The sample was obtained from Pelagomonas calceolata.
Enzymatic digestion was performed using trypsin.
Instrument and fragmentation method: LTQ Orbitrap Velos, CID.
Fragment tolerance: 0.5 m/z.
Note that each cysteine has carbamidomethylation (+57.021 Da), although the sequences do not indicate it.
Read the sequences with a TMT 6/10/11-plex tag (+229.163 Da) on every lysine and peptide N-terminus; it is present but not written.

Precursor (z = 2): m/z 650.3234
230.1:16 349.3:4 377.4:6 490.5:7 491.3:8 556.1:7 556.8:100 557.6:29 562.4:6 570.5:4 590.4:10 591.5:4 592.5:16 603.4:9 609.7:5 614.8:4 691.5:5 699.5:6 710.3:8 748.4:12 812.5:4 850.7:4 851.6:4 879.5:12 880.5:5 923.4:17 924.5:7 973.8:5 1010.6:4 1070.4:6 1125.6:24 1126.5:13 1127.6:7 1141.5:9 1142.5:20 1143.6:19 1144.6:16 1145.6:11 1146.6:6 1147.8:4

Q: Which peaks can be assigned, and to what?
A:
- 349.3: a(1)
- 377.4: b(1)
- 491.3: b(3)
- 562.4: a(4)
- 590.4: b(4)
- 591.5: b(4) M+1
- 691.5: b(5)
- 710.3: y(6)
- 748.4: b(6)
- 879.5: b(7)
- 880.5: b(7) M+1
- 923.4: y(9)
- 924.5: y(9) M+1
- 1010.6: b(8)
- 1125.6: b(9)
- 1126.5: b(9) M+1

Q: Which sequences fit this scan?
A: FGGVTGMMDR [very strong]

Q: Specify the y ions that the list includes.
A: y6 and y9.

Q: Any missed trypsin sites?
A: No site was missed.